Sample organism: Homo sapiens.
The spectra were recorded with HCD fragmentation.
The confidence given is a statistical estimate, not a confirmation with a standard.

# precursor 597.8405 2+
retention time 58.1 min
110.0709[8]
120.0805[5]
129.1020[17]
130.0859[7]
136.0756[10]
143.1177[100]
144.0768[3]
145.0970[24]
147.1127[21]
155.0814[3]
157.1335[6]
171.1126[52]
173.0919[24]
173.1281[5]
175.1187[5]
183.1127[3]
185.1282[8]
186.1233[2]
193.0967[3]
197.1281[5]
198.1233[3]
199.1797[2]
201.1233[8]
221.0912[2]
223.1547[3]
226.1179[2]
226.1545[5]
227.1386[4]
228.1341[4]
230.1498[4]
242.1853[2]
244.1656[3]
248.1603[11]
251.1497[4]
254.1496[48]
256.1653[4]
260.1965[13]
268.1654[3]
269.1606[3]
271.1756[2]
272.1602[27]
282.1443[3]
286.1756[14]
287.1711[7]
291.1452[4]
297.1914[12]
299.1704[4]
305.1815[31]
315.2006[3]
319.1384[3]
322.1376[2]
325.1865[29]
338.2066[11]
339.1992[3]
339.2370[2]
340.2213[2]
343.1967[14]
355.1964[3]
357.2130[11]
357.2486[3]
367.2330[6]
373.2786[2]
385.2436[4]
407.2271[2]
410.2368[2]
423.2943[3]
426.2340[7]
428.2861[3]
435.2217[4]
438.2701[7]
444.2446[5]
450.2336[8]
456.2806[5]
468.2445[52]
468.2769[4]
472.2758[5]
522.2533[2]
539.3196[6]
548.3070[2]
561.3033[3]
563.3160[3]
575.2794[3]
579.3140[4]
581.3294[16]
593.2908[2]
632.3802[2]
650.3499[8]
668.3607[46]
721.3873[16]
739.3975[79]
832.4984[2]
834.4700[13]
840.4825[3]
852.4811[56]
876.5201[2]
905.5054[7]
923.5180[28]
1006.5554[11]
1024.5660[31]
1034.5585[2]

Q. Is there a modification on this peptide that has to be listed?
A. No, there is none to report.

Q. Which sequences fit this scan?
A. {"AVTALASLYGTK": "near certain"}

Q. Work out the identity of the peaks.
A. y(1) (147.1127), y(2) (248.1603), y(3) (305.1815), y(4) (468.2445), y(5) (581.3294), y(6) (668.3607), y(7) (739.3975), y(8) (852.4811), y(9) (923.5180), y(10) (1024.5660), b(2) (171.1126), b(3) (272.1602), b(4) (343.1967), b(5) (456.2806), y(1)-H2O (129.1020), y(1)-NH3 (130.0859), y(2)-H2O (230.1498), y(3)-H2O (287.1711), y(4)-H2O (450.2336), y(5)-H2O (563.3160), y(6)-H2O (650.3499), y(7)-H2O (721.3873), y(8)-H2O (834.4700), y(9)-H2O (905.5054), y(10)-H2O (1006.5554), b(3)-H2O (254.1496), b(4)-H2O (325.1865), b(5)-H2O (438.2701), a(2) (143.1177), a(3) (244.1656), a(4) (315.2006), a(5) (428.2861), int. TA-CO (145.0970), int. TA-H2O (155.0814), int. AL-CO (157.1335), int. TA (173.0919), int. VT-CO (173.1281), int. VT-H2O (183.1127), int. AL (185.1282), int. YG-CO (193.0967), int. VT (201.1233), int. YG (221.0912), int. ALA (256.1653), int. TAL-H2O (268.1654), int. TAL (286.1756), int. YGT (322.1376), int. TALA (357.2130), int. VTAL (385.2436), int. ASLY (435.2217), imm Y (136.0756)

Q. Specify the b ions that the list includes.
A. b2, b3, b4 and b5.